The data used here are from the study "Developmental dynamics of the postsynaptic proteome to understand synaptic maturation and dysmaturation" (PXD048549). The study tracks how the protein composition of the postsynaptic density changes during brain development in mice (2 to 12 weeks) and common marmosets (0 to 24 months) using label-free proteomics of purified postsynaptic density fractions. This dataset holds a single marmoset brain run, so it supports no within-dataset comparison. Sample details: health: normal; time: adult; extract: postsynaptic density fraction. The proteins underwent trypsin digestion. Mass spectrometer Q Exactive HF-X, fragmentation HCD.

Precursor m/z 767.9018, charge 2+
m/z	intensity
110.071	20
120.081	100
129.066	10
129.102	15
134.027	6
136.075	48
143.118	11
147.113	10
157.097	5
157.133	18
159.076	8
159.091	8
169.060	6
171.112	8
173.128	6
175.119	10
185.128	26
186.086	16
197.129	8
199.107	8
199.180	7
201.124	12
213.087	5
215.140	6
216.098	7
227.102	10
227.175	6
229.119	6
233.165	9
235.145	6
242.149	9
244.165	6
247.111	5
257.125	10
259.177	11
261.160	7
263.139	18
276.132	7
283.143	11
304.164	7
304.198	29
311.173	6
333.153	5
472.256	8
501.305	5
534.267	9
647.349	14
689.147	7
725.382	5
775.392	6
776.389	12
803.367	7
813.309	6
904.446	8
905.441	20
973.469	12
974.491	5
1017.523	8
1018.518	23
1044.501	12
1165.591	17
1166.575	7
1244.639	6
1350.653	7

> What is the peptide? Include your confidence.
LAGQFLEELRN[Deamidated]PF
Match confidence: 0.99

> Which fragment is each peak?
120.081	imm F
185.128	b2
1018.518	y8
905.441	y7
157.133	a2
263.139	y2
1165.591	y9
647.349	y5
776.389	y6
257.125	int. AGQ
242.149	b3
534.267	y4
1350.653	y11
333.153	int. GQF

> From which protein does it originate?
Myelin-oligodendrocyte glycoprotein (MOG, Q29ZQ1, Callithrix jacchus), residues 233 to 245 (shared; other genes: 1).

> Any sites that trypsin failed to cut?
1, C-terminal to R10.

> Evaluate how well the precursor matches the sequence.
That is an error of +4.1 ppm, since the calculated m/z is 767.8986.

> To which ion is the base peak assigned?
The annotation at m/z 120.081 is imm F, which stands for the immonium ion of phenylalanine.